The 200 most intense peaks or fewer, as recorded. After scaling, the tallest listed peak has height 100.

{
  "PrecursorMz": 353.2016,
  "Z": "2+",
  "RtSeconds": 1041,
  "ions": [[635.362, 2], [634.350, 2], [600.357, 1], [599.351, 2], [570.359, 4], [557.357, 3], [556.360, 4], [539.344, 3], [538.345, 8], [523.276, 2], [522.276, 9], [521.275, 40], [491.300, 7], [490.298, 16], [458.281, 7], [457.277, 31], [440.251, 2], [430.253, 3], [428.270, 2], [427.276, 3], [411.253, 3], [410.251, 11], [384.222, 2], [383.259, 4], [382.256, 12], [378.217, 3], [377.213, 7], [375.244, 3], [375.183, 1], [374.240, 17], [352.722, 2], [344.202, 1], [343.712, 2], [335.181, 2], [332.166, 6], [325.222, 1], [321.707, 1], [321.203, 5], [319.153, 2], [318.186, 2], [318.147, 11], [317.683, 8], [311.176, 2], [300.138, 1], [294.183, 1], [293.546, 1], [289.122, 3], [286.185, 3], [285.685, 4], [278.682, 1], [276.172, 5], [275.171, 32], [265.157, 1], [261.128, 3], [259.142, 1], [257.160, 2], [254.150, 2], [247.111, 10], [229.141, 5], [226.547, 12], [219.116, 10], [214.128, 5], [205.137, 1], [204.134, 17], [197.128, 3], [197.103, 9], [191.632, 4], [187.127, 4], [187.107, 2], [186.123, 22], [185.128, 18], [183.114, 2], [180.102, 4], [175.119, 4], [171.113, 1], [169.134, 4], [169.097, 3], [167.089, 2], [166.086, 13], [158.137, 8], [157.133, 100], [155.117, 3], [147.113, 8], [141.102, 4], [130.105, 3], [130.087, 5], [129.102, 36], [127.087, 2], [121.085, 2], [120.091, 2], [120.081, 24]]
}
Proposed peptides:
- AIM(ox)VAGK [0.99]
Mods: oxidation on M3
Calculated mass: 704.3891 Da
Explained intensity: 66%
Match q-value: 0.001
Source protein: ATP synthase subunit c (atpE, A0ABX5QTZ1)
Species: Fervidobacterium changbaicum
Order taken from the database: none
Identified fragments:
129.102: y1-H2O
130.087: y1-NH3
130.105: y1-H2O M+1
147.113: y1
157.133: a2
158.137: a2 M+1
171.113: internal-VA
185.128: b2
186.123: y2-H2O
187.107: y2-NH3
187.127: y2-H2O M+1
204.134: y2
205.137: y2 M+1
219.116: internal-M(ox)V-CO
247.111: internal-M(ox)V
257.160: y3-H2O
261.128: internal-IM(ox)
275.171: y3
276.172: y3 M+1
285.685: y6-CH4SO²⁺
286.185: y6-CH4SO²⁺ M+1
317.683: y6²⁺
318.147: internal-M(ox)VA
318.186: y6²⁺ M+1
319.153: internal-M(ox)VA M+1
321.203: p-CH4SO²⁺
321.707: p-CH4SO²⁺ M+1
332.166: b3
374.240: y4
375.244: y4 M+1
457.277: y5-CH4SO
458.281: y5-CH4SO M+1
521.275: y5
522.276: y5 M+1
523.276: y5 M+2
570.359: y6-CH4SO

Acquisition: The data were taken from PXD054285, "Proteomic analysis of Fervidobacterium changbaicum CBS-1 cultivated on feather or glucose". Sampled organism(s): Fervidobacterium changbaicum. Sample conditions: strain: CBS-1; genome: CP026721. Digestion was done with trypsin. Which instrument? Orbitrap Exploris 480.